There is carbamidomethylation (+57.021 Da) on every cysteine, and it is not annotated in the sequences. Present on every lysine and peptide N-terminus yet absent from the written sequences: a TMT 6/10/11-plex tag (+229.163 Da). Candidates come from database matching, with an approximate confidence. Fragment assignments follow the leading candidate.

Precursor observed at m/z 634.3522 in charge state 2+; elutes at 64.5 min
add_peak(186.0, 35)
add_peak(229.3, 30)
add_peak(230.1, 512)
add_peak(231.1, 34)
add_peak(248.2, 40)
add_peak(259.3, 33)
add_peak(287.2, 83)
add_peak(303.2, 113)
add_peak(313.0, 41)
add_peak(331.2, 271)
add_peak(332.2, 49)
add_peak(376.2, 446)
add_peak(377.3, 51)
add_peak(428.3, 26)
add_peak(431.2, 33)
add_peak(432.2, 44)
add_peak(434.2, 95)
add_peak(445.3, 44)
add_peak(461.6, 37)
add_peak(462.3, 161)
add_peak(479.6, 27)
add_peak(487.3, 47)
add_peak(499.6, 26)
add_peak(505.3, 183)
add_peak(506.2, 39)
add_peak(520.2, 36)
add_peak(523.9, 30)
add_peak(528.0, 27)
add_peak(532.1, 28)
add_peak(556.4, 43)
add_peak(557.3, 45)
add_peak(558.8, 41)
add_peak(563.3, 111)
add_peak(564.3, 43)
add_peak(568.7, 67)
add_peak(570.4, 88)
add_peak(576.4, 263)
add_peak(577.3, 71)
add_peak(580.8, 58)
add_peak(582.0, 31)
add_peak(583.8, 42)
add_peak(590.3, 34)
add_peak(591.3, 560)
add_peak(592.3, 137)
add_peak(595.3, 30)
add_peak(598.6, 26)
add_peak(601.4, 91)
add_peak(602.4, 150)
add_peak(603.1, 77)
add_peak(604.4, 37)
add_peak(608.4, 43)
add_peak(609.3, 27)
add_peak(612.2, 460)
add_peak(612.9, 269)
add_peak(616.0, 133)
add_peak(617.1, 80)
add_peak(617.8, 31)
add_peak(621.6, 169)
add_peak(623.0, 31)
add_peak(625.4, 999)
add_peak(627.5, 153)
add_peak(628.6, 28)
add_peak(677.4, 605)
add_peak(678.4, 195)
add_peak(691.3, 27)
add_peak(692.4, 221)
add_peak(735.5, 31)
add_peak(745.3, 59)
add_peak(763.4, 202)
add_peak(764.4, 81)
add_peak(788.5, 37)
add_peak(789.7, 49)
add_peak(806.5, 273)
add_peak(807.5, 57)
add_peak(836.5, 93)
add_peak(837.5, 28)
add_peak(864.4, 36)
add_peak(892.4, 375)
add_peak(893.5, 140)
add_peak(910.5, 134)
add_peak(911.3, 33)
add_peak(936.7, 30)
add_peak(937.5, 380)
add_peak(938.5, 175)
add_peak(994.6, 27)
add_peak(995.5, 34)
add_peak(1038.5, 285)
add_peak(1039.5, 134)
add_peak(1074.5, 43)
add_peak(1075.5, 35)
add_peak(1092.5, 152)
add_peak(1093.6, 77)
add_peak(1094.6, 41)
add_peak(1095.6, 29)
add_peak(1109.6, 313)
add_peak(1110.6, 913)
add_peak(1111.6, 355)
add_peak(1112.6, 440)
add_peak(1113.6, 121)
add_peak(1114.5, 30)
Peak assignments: {"y_1": 376.2, "y_2": 505.3, "y_3": 576.4, "y_4": 677.4, "y_5": 806.5, "y_6": 937.5, "b_1": 331.2, "b_2": 462.3, "b_3": 591.3, "b_4": 692.4, "b_5": 763.4, "b_6": 892.4, "y_2-H2O": 487.3, "y_5-H2O": 788.5, "b_5-H2O": 745.3, "a_1": 303.2, "a_2": 434.2, "a_3": 563.3, "a_6": 864.4, "parent-H2O++": 625.4, "y_1 13C": 377.3, "y_2 13C": 506.2, "y_3 13C": 577.3, "b_3 13C": 592.3, "y_4 13C": 678.4, "b_5 13C": 764.4, "y_5 13C": 807.5, "b_6 13C": 893.5, "y_6 13C": 938.5}
Possible peptides: {"TMETAEK": "99%"}
PTMs: only the fixed ones; Chemical formula: C48[13C]8H96N10[15N]2O18S; Theoretical neutral mass: 1266.6895 Da; Explained intensity: 48%; Bond coverage: 6 of 6; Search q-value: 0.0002; Measured neutral mass: 1266.690 Da; Order not shown by the fragments: none

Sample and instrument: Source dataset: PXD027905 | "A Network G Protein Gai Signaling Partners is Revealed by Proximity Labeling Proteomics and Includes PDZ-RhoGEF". In terms of species, the sample is from Homo sapiens. The enzyme used for digestion was trypsin. Setup: Orbitrap Fusion, CID. Expect fragment mass errors of up to 0.5 m/z.